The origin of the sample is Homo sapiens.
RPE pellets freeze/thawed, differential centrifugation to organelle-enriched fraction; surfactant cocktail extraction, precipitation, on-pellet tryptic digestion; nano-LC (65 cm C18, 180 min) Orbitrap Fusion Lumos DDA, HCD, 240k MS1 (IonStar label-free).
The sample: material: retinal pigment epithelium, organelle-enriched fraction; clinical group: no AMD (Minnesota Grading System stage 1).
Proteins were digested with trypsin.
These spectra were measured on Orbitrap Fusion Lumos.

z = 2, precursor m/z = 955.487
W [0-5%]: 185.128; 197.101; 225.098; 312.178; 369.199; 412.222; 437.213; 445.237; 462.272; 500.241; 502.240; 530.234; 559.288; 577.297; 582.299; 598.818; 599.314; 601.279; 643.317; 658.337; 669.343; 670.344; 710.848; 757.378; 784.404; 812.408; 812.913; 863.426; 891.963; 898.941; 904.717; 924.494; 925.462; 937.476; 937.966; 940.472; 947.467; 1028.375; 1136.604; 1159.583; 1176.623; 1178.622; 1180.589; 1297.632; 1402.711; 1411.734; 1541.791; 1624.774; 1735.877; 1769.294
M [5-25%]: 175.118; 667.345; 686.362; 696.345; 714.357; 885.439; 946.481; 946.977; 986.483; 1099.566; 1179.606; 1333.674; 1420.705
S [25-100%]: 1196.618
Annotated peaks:
175.118: y(1)
185.128: b(2)
197.101: internal SH-CO
225.098: internal SH
312.178: y(2)
369.199: y(3)
500.241: y(4)
559.288: b(6)-H2O
577.297: b(6)
598.818: y(11)++
599.314: y(5)
658.337: y(12)-H2O++
667.345: y(12)++
670.344: y(6)
686.362: a(7)
696.345: b(7)-H2O
710.848: y(13)++
714.357: b(7)
757.378: y(7)
784.404: y(14)++
812.913: y(15)++
863.426: y(16)++
885.439: y(8)
898.941: y(17)++
924.494: b(9)
946.481: precursor-H2O++
946.977: precursor-NH3++
986.483: y(9)
1099.566: y(10)
1178.622: y(11)-H2O
1179.606: y(11)-NH3
1196.618: y(11)
1333.674: y(12)
1402.711: y(13)-H2O
1420.705: y(13)
1541.791: b(15)
1624.774: y(15)
1735.877: b(17)
Putative peptide: LATGFSHPLTQSAVMGHR
Est. probability: 99%
Modified residues: none
Theoretical neutral mass: 1908.9629 Da
Cleavages seen: 17 of 17
Protein match: Cytochrome b-245 chaperone 1 (CYBC1, Q9BQA9)
Protein positions: 130-147